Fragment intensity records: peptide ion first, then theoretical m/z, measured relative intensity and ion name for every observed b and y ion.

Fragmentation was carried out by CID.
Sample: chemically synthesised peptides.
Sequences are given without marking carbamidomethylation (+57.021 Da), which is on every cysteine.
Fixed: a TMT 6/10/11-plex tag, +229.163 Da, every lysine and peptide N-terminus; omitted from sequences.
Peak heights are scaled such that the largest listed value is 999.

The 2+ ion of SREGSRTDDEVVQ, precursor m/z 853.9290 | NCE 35
317.202 10 b1
451.754 40 b6 2+
473.303 50 b2
474.256 20 y4
481.233 10 y8 2+
502.278 50 b7 2+
559.791 619 b8 2+
602.346 70 b3
617.781 999 y11 2+
659.367 40 b4
681.826 160 b10 2+
695.831 10 y12 2+
731.360 140 b11 2+
746.399 10 b5
780.894 310 b12 2+
805.357 30 y7
902.501 30 b6
961.458 10 y8
1105.512 70 y10
1118.575 30 b8
1233.602 30 b9
1234.555 30 y11

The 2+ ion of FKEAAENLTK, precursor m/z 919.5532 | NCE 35
376.276 592 y1
377.239 223 b1
477.323 605 y2
503.310 26 b5 2+
567.832 39 b6 2+
590.407 315 y3
624.853 381 b7 2+
681.395 171 b8 2+
704.450 959 y4
731.438 657 y9 2+
731.919 171 b9 2+
734.497 394 b2
833.493 592 y5
863.539 999 b3
904.530 473 y6
934.576 302 b4
975.567 697 y7
1005.613 434 b5
1104.610 539 y8
1134.656 828 b6
1248.699 473 b7
1361.783 618 b8
1461.868 368 y9
1462.831 697 b9

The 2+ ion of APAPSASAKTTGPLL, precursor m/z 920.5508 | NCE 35
301.207 300 b1
342.239 30 y3
398.260 50 b2
399.260 40 y4
469.297 230 b3
500.308 20 y5
594.363 10 y10 2+
601.356 30 y6
620.377 130 b9 2+
637.880 10 y11 2+
653.382 60 b5
670.901 250 b10 2+
686.406 230 y12 2+
721.924 290 y13 2+
724.419 80 b6
749.935 370 b12 2+
770.451 260 y14 2+
798.461 60 b13 2+
811.451 70 b7
855.004 999 b14 2+
882.488 60 b8
958.613 120 y7
1029.651 90 y8
1116.683 160 y9
1187.720 80 y10
1239.746 70 b9
1274.752 40 y11
1340.794 40 b10
1371.804 420 y12
1441.842 20 b11
1442.842 50 y13
1498.863 30 b12
1539.894 719 y14

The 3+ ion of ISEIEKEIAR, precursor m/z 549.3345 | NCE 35
175.119 160 y1
246.156 20 y2
343.254 130 b1
359.240 310 y3
423.274 410 y5 2+
430.286 50 b2
487.795 80 y6 2+
488.283 80 y4
544.337 210 y7 2+
559.329 260 b3
579.860 300 b6 2+
608.859 40 y8 2+
644.382 999 b7 2+
652.375 370 y9 2+
672.413 90 b4
700.924 400 b8 2+
736.442 729 b9 2+
801.456 160 b5
845.541 10 y5

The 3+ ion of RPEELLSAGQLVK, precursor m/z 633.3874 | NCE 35
306.687 40 b3 2+
358.747 10 y4 2+
371.208 70 b4 2+
376.276 450 y1
386.271 30 b1
427.750 60 b5 2+
475.344 719 y2
484.292 200 b6 2+
527.808 260 b7 2+
563.327 280 b8 2+
588.428 420 y3
591.838 270 b9 2+
612.367 20 b3
655.867 999 b10 2+
712.409 769 b11 2+
716.487 60 y4
741.409 10 b4
756.945 40 y12 2+
761.943 280 b12 2+
773.508 180 y5
844.545 60 y6
854.493 40 b5
931.577 60 y7
967.577 70 b6
1054.609 30 b7
1125.646 50 b8
1182.668 40 b9
1310.727 30 b10